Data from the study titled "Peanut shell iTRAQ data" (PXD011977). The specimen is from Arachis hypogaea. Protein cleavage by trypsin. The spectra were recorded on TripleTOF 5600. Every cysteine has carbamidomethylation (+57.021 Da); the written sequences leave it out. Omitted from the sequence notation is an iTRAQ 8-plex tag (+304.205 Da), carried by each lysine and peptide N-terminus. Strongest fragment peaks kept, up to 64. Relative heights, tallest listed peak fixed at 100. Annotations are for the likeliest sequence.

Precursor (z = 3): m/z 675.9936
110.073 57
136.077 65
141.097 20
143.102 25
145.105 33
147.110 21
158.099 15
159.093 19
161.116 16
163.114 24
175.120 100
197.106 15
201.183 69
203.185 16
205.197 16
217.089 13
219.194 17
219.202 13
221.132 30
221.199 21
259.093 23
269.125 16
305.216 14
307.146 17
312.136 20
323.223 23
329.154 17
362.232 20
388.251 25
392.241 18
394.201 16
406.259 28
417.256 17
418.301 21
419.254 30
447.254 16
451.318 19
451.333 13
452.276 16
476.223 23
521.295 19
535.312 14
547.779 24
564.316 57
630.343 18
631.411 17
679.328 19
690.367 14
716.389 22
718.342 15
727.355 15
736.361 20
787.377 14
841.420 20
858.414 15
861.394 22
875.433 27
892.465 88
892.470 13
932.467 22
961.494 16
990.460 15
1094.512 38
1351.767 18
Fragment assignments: 175.120: y1, 727.355: y5, 392.241: b1, 521.295: b2, 787.377: b4, 394.201: b4^2, 858.414: b5, 630.343: a3, 110.073: Imm-H, 136.077: Imm-Y, 305.216: intact tag
Best candidate: SEHEAQEAIQYFNR
Certainty: probable
Next best: none
PTMs: only the fixed ones | Formula: C81[13C]7H132N25[15N]O29 | Explained intensity: 22% | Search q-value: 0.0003